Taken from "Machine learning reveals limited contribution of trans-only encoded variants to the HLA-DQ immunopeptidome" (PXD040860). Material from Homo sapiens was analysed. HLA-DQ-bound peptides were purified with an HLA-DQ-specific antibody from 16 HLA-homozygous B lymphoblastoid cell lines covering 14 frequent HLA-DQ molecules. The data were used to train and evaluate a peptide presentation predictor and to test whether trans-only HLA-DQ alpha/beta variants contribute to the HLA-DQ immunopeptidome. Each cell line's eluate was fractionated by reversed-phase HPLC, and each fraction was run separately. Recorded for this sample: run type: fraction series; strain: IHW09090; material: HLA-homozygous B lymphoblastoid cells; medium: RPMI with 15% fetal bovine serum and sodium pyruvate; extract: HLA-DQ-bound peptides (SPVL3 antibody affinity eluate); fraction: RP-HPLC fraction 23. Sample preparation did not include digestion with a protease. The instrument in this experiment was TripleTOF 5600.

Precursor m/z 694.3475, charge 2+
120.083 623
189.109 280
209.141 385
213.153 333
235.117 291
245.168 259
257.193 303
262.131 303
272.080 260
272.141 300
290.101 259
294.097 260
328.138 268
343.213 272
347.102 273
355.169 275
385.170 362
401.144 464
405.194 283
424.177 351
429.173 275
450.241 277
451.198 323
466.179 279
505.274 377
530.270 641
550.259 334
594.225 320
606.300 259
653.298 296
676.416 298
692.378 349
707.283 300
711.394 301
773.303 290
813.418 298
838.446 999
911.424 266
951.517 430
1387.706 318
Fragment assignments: [(838.446, "y9"), (120.083, "immonium F"), (951.517, "y10"), (550.259, "b5"), (290.101, "b3")]
Sequences that fit: {"DSSFLGGVVHLEAG": "60%"}